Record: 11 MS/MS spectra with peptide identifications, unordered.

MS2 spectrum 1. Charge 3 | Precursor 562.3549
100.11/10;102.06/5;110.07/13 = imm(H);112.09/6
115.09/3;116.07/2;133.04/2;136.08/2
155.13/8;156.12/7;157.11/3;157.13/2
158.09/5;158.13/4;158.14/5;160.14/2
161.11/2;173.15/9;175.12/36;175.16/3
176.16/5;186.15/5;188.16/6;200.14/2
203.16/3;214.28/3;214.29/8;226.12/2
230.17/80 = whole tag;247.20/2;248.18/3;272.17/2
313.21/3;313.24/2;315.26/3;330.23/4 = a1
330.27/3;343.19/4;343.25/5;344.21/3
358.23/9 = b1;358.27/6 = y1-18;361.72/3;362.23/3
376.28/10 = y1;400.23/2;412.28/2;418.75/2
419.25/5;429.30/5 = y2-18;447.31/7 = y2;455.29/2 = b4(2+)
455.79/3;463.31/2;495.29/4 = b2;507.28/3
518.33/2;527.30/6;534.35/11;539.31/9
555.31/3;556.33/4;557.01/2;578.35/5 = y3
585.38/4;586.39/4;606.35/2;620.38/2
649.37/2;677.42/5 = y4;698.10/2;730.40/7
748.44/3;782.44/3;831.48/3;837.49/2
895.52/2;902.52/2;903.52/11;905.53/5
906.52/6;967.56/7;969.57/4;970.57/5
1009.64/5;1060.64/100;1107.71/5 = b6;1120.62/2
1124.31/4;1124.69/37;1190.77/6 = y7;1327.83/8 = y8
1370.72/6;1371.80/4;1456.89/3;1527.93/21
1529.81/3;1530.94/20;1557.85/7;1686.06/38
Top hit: [TMT6plex]-QHGK[TMT6plex]VVMAK[TMT6plex]
Confidence in the match: fairly confident, 90%
Other candidates: -
Elemental formula: C67[13C]12H136N17[15N]3O17S
Theoretical neutral mass: 1684.0427 Da
Protein: Thioredoxin, mitochondrial (TXN2, Q99757)
Taxon: Homo sapiens

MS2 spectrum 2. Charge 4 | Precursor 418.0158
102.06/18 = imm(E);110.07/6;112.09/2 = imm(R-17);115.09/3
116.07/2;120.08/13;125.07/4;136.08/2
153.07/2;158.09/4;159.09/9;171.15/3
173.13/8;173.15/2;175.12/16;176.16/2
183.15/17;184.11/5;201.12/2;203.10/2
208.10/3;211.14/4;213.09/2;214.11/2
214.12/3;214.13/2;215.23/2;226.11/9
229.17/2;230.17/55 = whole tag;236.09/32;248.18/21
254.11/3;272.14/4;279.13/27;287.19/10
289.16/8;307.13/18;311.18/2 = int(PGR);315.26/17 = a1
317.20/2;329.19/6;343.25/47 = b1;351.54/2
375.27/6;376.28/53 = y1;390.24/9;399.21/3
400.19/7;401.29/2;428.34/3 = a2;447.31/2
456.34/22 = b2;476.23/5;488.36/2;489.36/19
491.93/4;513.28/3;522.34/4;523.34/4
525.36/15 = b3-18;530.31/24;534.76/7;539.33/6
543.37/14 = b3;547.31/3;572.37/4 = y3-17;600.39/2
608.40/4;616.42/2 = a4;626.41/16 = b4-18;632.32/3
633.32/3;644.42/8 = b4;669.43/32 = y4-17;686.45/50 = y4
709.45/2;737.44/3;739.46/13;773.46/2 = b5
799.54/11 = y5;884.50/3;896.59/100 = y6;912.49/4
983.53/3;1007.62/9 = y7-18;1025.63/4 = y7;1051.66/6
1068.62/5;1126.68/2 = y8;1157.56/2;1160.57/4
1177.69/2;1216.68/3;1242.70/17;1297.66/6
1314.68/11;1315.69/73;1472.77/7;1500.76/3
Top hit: [TMT6plex]-IISTEPLPGRK[TMT6plex]
Confidence in the match: confident, 99%
Other candidates: -
Elemental formula: C70[13C]8H135N17[15N]2O20
Theoretical neutral mass: 1668.0340 Da
Protein: La-related protein 7 (LARP7, Q4G0J3)
Taxon: Homo sapiens

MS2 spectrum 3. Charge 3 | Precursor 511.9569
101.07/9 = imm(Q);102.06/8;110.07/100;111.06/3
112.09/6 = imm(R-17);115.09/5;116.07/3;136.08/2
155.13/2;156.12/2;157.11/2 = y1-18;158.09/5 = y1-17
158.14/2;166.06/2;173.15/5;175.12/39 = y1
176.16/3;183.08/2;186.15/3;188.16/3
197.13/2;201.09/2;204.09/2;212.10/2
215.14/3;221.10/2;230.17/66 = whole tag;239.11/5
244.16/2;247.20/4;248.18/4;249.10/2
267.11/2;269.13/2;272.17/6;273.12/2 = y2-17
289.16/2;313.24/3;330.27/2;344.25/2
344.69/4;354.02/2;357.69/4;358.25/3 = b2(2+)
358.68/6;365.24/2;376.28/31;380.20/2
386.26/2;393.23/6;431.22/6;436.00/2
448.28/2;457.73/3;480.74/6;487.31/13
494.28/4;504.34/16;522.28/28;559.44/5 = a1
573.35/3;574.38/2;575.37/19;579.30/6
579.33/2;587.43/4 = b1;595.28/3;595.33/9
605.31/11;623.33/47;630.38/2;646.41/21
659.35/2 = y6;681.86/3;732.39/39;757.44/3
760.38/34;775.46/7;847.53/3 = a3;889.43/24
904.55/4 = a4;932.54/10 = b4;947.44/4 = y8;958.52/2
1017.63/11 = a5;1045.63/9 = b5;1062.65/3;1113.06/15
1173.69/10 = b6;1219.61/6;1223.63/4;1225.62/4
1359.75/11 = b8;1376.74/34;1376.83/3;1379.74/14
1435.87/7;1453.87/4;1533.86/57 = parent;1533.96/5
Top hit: [TMT6plex]-K[TMT6plex]QC[Carbamidomethyl]GLQADR
Confidence in the match: fairly confident, 90%
Other candidates: -
Elemental formula: C58[13C]8H114N18[15N]2O19S
Theoretical neutral mass: 1532.8499 Da
Protein: E3 SUMO-protein ligase NSE2 (NSMCE2, Q96MF7)
Taxon: Homo sapiens

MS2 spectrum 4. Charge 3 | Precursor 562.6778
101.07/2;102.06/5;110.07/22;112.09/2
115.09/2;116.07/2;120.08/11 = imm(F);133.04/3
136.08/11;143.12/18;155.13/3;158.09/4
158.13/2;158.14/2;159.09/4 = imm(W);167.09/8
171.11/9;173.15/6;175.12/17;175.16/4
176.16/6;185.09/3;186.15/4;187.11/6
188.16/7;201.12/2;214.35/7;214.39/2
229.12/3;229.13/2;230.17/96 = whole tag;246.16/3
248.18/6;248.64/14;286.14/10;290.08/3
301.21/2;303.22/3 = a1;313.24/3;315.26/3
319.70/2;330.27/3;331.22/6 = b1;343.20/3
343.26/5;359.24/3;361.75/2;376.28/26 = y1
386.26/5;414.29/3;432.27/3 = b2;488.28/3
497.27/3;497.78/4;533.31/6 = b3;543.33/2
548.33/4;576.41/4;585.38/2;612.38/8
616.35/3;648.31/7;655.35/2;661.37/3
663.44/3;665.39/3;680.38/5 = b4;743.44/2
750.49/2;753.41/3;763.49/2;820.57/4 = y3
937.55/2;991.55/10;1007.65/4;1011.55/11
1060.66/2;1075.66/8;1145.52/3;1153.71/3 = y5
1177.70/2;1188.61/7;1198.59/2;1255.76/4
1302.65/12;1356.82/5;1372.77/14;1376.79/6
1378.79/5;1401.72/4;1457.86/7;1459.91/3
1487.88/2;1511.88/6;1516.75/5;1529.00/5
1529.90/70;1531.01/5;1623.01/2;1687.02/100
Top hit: [TMT6plex]-TTTFWSK[TMT6plex]K[TMT6plex]
Confidence in the match: fairly confident, 90%
Other candidates: -
Elemental formula: C71[13C]12H131N14[15N]3O19
Theoretical neutral mass: 1685.0121 Da
Protein: Sodium/myo-inositol cotransporter (SLC5A3, P53794)
Taxon: Homo sapiens

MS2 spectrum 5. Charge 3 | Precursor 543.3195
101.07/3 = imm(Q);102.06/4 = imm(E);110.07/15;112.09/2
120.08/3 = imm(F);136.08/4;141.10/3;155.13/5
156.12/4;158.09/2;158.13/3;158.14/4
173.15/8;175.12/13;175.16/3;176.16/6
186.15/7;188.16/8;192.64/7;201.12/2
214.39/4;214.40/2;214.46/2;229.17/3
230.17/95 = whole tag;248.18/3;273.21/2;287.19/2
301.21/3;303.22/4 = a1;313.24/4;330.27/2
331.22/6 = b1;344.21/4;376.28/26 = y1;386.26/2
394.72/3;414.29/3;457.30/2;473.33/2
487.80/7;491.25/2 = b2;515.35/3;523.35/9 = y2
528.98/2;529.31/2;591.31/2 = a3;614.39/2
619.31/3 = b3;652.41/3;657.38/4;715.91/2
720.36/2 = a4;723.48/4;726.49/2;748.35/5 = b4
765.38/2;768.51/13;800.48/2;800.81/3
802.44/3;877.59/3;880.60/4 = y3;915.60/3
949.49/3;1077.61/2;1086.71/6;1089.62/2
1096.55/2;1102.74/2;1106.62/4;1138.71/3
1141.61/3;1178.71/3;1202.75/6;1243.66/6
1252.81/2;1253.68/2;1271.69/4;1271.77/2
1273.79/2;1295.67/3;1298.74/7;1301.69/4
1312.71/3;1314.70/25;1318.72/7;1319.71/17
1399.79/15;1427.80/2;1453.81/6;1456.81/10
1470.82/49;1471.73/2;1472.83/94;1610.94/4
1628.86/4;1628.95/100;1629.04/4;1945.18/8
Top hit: [TMT6plex]-TC[Carbamidomethyl]QEK[TMT6plex]FK[TMT6plex]
Confidence in the match: fairly confident, 90%
Other candidates: -
Elemental formula: C64[13C]12H125N14[15N]3O19S
Theoretical neutral mass: 1626.9372 Da
Protein: OCIA domain-containing protein 1 (OCIAD1, Q9NX40)
Taxon: Homo sapiens

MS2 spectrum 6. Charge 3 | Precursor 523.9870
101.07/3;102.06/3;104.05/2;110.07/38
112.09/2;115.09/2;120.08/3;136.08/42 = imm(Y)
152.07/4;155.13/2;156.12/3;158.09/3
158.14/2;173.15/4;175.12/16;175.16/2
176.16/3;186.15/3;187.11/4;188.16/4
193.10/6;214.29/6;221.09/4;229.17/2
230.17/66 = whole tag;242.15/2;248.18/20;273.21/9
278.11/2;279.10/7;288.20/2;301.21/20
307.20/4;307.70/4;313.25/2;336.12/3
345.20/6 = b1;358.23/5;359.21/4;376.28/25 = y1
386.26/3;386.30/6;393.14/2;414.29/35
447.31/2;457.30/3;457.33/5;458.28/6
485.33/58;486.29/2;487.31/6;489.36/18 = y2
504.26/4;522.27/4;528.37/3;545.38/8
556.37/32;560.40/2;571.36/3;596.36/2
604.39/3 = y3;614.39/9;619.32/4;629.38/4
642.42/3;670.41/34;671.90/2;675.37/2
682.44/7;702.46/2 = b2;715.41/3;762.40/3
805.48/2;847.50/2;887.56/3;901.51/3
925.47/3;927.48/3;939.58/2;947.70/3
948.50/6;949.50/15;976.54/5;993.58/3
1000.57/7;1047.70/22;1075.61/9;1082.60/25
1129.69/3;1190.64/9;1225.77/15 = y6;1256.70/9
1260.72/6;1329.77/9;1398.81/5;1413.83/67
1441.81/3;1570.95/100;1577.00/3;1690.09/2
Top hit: [TMT6plex]-DK[TMT6plex]TYDLK[TMT6plex]
Confidence in the match: fairly confident, 90%
Other candidates: -
Elemental formula: C63[13C]12H123N12[15N]3O20
Theoretical neutral mass: 1568.9382 Da
Protein: Sister chromatid cohesion protein DCC1 (DSCC1, Q9BVC3)
Taxon: Homo sapiens

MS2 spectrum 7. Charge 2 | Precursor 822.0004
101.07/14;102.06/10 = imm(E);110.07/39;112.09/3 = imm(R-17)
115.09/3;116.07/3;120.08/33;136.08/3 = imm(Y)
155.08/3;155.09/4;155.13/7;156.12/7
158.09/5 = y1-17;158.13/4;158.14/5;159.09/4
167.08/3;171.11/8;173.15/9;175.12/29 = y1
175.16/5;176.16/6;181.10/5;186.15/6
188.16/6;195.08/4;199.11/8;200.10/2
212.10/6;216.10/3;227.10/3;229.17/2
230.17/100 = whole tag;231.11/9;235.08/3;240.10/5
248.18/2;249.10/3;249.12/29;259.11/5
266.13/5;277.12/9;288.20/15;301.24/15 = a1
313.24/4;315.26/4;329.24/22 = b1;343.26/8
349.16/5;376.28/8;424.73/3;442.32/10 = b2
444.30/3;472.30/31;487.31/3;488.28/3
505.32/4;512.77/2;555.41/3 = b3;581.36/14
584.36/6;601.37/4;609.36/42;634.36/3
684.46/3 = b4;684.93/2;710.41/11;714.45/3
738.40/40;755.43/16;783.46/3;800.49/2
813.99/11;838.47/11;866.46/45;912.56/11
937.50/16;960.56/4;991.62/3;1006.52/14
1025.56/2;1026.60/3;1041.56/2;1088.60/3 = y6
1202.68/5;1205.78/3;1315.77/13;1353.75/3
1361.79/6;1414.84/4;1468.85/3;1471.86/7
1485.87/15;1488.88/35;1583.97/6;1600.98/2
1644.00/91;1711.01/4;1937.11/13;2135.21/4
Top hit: [TMT6plex]-VIIEK[TMT6plex]YYTR
Confidence in the match: fairly confident, 90%
Other candidates: -
Elemental formula: C72[13C]8H129N15[15N]2O19
Theoretical neutral mass: 1641.9860 Da
Protein: Small ribosomal subunit protein eS17 (RPS17, P08708)
Taxon: Homo sapiens

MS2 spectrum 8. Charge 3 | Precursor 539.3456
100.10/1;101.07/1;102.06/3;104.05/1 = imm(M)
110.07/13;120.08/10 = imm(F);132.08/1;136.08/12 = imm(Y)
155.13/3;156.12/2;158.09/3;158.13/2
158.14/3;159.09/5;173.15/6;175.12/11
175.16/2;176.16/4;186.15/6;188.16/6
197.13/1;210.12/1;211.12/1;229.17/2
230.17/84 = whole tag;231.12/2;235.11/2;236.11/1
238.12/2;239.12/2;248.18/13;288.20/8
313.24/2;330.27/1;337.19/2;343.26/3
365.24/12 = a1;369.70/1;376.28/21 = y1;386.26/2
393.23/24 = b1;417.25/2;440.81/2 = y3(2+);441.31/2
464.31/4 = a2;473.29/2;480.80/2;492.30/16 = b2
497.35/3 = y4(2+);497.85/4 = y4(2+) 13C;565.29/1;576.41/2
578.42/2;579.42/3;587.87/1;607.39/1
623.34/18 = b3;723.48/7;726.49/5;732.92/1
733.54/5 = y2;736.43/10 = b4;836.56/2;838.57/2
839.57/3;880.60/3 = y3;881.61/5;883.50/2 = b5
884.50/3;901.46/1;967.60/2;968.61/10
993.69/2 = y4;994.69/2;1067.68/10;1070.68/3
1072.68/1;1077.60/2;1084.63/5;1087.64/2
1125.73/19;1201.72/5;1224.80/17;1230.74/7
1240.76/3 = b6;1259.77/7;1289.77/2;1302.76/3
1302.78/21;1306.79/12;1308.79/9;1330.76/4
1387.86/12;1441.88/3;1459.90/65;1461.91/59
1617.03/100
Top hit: [TMT6plex]-YVMIFK[TMT6plex]K[TMT6plex]
Confidence in the match: confident, 99%
Other candidates: -
Elemental formula: C70[13C]12H133N12[15N]3O15S
Theoretical neutral mass: 1615.0140 Da
Protein: Sperm-associated antigen 7 (SPAG7, O75391)
Taxon: Homo sapiens

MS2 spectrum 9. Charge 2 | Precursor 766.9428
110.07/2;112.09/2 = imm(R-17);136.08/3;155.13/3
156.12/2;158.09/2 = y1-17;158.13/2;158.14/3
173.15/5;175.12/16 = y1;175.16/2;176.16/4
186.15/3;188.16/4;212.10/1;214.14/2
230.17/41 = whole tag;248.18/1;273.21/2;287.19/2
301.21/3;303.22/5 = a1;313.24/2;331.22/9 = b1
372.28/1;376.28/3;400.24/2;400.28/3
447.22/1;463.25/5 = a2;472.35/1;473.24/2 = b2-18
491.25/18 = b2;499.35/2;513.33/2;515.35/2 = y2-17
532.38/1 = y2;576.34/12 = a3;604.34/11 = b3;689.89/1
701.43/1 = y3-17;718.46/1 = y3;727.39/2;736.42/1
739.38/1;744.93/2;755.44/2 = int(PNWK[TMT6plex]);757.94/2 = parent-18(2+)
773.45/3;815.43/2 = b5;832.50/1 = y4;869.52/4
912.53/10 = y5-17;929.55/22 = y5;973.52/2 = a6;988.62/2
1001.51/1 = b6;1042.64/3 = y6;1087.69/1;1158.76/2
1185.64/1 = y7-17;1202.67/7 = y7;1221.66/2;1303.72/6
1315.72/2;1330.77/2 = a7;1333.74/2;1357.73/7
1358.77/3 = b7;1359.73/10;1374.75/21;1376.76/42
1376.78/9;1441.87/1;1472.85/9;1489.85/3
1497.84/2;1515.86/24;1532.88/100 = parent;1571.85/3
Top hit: [TMT6plex]-TC[Carbamidomethyl]IPNWK[TMT6plex]R
Confidence in the match: confident, 99%
Other candidates: -
Elemental formula: C63[13C]8H115N17[15N]2O16S
Theoretical neutral mass: 1531.8699 Da
Protein: Sortilin-related receptor (SORL1, Q92673)
Taxon: Homo sapiens

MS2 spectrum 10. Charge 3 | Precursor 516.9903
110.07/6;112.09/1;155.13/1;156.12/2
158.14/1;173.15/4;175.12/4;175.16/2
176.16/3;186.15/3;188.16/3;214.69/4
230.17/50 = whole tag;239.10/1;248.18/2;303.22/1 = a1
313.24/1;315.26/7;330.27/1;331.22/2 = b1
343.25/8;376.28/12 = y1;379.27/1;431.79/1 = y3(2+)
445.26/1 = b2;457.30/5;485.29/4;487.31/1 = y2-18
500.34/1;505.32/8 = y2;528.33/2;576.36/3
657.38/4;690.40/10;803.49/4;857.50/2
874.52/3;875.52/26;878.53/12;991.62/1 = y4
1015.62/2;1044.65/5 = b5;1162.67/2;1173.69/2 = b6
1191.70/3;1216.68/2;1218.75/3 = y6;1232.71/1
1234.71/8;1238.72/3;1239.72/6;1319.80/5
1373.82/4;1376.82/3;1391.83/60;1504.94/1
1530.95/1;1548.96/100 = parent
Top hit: [TMT6plex]-TNLEK[TMT6plex]EK[TMT6plex]
Confidence in the match: fairly confident, 85%
Other candidates: -
Elemental formula: C60[13C]12H124N13[15N]3O20
Theoretical neutral mass: 1547.9491 Da

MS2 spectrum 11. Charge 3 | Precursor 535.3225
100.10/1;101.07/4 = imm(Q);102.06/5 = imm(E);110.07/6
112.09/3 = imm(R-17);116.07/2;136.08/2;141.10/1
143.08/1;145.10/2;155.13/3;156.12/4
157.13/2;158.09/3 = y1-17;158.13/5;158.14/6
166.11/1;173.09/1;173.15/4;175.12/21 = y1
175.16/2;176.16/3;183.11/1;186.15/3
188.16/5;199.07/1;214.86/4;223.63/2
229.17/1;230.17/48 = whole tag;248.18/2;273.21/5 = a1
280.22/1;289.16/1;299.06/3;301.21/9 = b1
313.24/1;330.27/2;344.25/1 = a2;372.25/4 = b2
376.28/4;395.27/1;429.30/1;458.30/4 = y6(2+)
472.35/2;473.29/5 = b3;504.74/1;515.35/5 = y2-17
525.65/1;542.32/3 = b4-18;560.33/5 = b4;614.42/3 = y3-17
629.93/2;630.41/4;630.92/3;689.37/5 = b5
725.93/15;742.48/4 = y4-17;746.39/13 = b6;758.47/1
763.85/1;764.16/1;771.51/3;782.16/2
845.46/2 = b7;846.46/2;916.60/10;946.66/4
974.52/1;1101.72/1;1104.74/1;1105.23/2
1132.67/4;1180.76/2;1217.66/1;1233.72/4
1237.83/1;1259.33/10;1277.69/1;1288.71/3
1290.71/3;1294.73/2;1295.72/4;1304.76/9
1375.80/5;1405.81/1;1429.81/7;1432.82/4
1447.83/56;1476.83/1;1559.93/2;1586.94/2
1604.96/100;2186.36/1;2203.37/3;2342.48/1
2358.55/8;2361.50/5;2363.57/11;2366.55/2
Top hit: [TMT6plex]-AATSEGVQVK[TMT6plex]R
Confidence in the match: confident, 99%
Other candidates: -
Elemental formula: C63[13C]8H124N18[15N]2O21
Theoretical neutral mass: 1602.9459 Da
Protein: Methyl-CpG-binding protein 2 (MECP2, P51608)
Taxon: Homo sapiens

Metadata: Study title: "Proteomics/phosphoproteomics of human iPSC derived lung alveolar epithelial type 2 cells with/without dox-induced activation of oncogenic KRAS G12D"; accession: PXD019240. This sample is of Homo sapiens origin. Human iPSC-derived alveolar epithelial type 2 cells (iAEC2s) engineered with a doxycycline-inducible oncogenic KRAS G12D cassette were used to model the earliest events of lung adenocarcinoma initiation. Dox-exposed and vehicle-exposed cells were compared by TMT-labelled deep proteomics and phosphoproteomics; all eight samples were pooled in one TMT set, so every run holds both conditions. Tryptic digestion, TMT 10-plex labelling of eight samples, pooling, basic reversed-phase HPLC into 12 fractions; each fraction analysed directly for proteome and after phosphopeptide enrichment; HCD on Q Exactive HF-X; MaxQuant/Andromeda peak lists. Protein cleavage by trypsin. Instrument = Q Exactive HF-X. The peak lists were processed by MaxQuant, which moves fragments of known charge to their 1+ m/z.